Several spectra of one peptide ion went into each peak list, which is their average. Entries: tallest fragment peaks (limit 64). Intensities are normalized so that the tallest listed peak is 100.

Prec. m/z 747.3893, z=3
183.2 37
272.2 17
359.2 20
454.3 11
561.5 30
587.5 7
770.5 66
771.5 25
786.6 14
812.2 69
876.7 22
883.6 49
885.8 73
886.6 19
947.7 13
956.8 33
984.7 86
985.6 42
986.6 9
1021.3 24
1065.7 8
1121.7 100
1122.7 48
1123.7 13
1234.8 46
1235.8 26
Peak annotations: y9 (1121.7); y8 (984.7); y15^2 (885.8); y14^2 (812.2); y6 (770.5); y7 (883.6); y9+i (1122.7); y10 (1234.8); y8+i (985.6); b2-H2O (183.2); y17^2 (956.8); y9^2 (561.5); y10+i (1235.8); y6+i (771.5); y15-H2O^2 (876.7); b8-H2O (786.6); y17-H2O^2 (947.7); b5-NH3 (454.3)
Peptide call: LSQAAFGEAMLHTIGYIYVR - 90%
Molecular formula: C103H158N26O28S | Calculated monoisotopic mass: 2239.1460 Da | Bonds covered: 8 of 19 | Residues the ladder does not order: L1-Q3, G7-M10, G15-R20

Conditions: The sample comes from Zea mays. Fragmented by HCD. The fragment scans are low resolution (about ±0.5 m/z).